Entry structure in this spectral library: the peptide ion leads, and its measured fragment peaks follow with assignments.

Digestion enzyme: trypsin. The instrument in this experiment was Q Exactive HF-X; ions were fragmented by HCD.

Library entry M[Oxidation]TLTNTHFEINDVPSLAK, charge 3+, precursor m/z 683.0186
515.325; 1.000 <y5>
843.447; 0.728 <y15++>
249.094; 0.501 <b2>
120.083; 0.477 <imm F>
792.890; 0.468
899.983; 0.349 <y16++>
585.415; 0.343
614.397; 0.309 <y6>
147.115; 0.295 <y1>
129.104; 0.280 <y1-H2O>
221.098; 0.257 <a2>
309.185; 0.246
136.077; 0.218
739.430; 0.212
956.551; 0.204 <y9>
110.073; 0.200 <imm H>
218.153; 0.191 <y2>
175.121; 0.190
157.099; 0.185
171.079; 0.177
219.152; 0.171
328.191; 0.171
729.422; 0.171 <y7>
219.083; 0.165
1232.654; 0.154 <y11>
1085.600; 0.152 <y10>
626.340; 0.147
955.499; 0.144
130.088; 0.135 <y1-NH3>
685.363; 0.135 <y12++>
300.944; 0.128
852.518; 0.128
628.334; 0.126
527.276; 0.126
185.094; 0.121 <b2-CH4SO>
298.180; 0.121 <b3-CH4SO>
505.262; 0.119
950.518; 0.116 <y17++>
362.180; 0.115 <b3>
919.490; 0.105
197.131; 0.104 <int(VP)>
677.349; 0.103 <precursor-NH3+++>
200.141; 0.102 <y2-H2O>
280.169; 0.098
940.485; 0.096
201.126; 0.095 <y2-NH3>
369.218; 0.095 <int(PSLA)>
418.280; 0.095
193.100; 0.095
1009.530; 0.093
233.169; 0.093
229.122; 0.093
918.495; 0.092
514.259; 0.092
257.164; 0.091
104.054; 0.091 <imm M>
345.219; 0.091
427.259; 0.089
332.202; 0.089
756.439; 0.088
112.077; 0.088
415.189; 0.087
333.200; 0.085
261.163; 0.083
Certainty: high, 99%

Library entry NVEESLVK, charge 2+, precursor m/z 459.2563
173.131; 1.000
186.126; 0.962 <a2>
704.391; 0.637 <y6>
129.104; 0.592 <y1-H2O>
147.115; 0.314 <y1>
158.094; 0.306
619.301; 0.274
201.126; 0.231
442.224; 0.229
732.387; 0.226
904.484; 0.196
686.381; 0.185 <y6-H2O>
175.121; 0.177
575.349; 0.176 <y5>
214.121; 0.175 <b2>
169.099; 0.173
186.090; 0.157
130.088; 0.155 <y1-NH3>
204.137; 0.149
141.104; 0.149
813.437; 0.143
262.143; 0.135
246.184; 0.125 <y2>
101.073; 0.110
803.438; 0.107
407.226; 0.102
187.110; 0.099
127.088; 0.096
452.746; 0.096
141.068; 0.094
509.288; 0.093
551.319; 0.093
157.099; 0.093
446.304; 0.089 <y4>
587.836; 0.088
375.228; 0.085
120.082; 0.084
358.167; 0.083 <int(VEE)>
110.073; 0.082
128.109; 0.080
441.201; 0.077
504.272; 0.069
102.057; 0.069 <imm E>
587.336; 0.068
237.126; 0.068
519.321; 0.058
229.121; 0.055
450.254; 0.055 <precursor-H2O++>
688.405; 0.053
309.112; 0.052
445.284; 0.051
185.167; 0.051
817.455; 0.050
299.175; 0.050
332.196; 0.049
244.133; 0.047
557.340; 0.046 <y5-H2O>
245.080; 0.045
515.801; 0.043
632.337; 0.043
400.235; 0.041
346.128; 0.041 <int(EES)>
328.119; 0.041 <int(EES-H2O)>
157.135; 0.041
Certainty: high, 99%

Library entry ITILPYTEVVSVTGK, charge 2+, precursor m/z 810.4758
310.216; 1.000 <b3-H2O>
1179.640; 0.971 <y11>
328.227; 0.367 <b3>
215.142; 0.296 <b2>
590.325; 0.236 <y11++>
120.083; 0.157
197.131; 0.152 <b2-H2O>
233.131; 0.144 <int(PY-CO)>
686.356; 0.133
1292.727; 0.113 <y12>
199.183; 0.105 <int(IL-CO)>
187.147; 0.100 <a2>
129.104; 0.098 <y1-H2O>
491.290; 0.097 <y5>
413.316; 0.097 <a4>
261.127; 0.093 <int(PY)>
919.523; 0.086 <y9>
646.865; 0.082 <y12++>
227.178; 0.079 <int(IL)>
441.313; 0.074 <b4>
758.382; 0.072
136.078; 0.070 <imm Y>
799.441; 0.067
491.219; 0.066 <int(PYTE)>
898.511; 0.061
147.115; 0.060 <y1>
581.319; 0.060 <y11-H2O++>
1082.586; 0.058 <y10>
300.942; 0.055
488.295; 0.054
341.224; 0.051
305.186; 0.048 <y3>
818.475; 0.047 <y8>
689.336; 0.047
857.450; 0.046
470.270; 0.046
157.136; 0.046
232.143; 0.043
131.067; 0.042
242.153; 0.040
454.311; 0.040
265.194; 0.040
362.174; 0.039 <int(PYT)>
185.131; 0.039
930.523; 0.038
1405.813; 0.036 <y13>
327.244; 0.035
1068.620; 0.034
776.392; 0.032
959.530; 0.031
583.354; 0.030
1161.624; 0.029 <y11-H2O>
104.054; 0.028
278.156; 0.028
231.101; 0.028 <int(TE)>
204.137; 0.027 <y2>
1043.583; 0.026
355.238; 0.026
860.477; 0.026
283.206; 0.025
130.088; 0.025 <y1-NH3>
244.096; 0.025
175.121; 0.024
1252.729; 0.024
Certainty: high, 99%